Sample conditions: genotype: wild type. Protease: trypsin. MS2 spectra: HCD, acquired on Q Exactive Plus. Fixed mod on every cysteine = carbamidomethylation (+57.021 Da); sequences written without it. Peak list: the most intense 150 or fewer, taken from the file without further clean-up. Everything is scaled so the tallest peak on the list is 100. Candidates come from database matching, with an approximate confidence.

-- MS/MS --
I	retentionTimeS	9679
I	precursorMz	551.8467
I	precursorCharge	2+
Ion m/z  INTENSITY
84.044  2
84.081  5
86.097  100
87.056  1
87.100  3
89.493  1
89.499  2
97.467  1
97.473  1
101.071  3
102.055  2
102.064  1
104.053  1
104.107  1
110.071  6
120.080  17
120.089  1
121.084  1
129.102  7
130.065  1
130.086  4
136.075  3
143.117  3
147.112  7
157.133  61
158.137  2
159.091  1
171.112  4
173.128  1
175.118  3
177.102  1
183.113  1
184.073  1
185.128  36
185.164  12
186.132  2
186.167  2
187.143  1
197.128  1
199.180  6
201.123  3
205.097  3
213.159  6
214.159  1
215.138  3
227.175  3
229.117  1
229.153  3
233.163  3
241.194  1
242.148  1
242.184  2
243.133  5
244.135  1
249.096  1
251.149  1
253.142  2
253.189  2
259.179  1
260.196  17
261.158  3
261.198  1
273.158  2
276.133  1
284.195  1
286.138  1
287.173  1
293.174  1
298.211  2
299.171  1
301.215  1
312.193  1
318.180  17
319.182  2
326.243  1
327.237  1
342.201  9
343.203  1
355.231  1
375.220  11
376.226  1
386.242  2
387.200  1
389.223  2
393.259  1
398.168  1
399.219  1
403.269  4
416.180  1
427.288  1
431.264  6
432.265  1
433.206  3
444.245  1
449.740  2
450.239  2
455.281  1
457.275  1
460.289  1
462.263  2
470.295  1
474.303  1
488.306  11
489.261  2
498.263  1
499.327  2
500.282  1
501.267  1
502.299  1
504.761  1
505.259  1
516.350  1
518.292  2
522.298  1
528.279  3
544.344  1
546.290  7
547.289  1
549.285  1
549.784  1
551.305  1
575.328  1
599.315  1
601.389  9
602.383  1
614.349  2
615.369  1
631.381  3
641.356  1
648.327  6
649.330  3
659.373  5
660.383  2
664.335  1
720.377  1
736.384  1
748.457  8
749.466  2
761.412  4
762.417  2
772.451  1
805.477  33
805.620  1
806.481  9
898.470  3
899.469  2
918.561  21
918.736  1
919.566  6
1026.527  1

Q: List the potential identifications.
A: ALLGFLLDLK (99%)

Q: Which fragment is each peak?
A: 86.097 imm(L/I) | 157.133 a2 | 185.128 b2 | 805.477 y7 | 918.561 y8 | 120.080 imm(F) | 318.180 internal LGF | 260.196 y2 | 375.220 y3 | 488.306 y4 | 806.481 y7 13C | 342.201 internal LLD | 601.389 y5 | 748.457 y6 | 129.102 y1-H2O | 147.112 y1 | 919.566 y8 13C | 431.264 internal LLGF | 199.180 internal LL-CO | 84.081 imm(K-NH3) | 171.112 internal LG | 130.086 y1-NH3 | 87.100 imm(L/I) 13C | 227.175 internal LL | 261.158 internal FL | 143.117 internal LG-CO | 233.163 internal FL-CO | 205.097 internal GF | 201.123 internal LD-CO | 158.137 a2 13C | 749.466 y6 13C | 242.184 y2-H2O | 186.132 b2 13C | 298.211 b3 | 319.182 internal LGF 13C | 355.231 b4 | 261.198 y2 13C | 229.117 internal LD | 343.203 internal LLD 13C | 177.102 internal GF-CO | 432.265 internal LLGF 13C | 284.195 internal LLG | 121.084 imm(F) 13C | 376.226 y3 13C | 455.281 internal LLDL | 502.299 b5 | 474.303 a5 | 470.295 y4-H2O | 327.237 a4

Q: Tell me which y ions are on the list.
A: y1, y2, y3, y4, y5, y6, y7 and y8.

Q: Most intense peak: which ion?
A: m/z 86.097 is labelled imm(L/I), which refers to the immonium ion of leucine or isoleucine.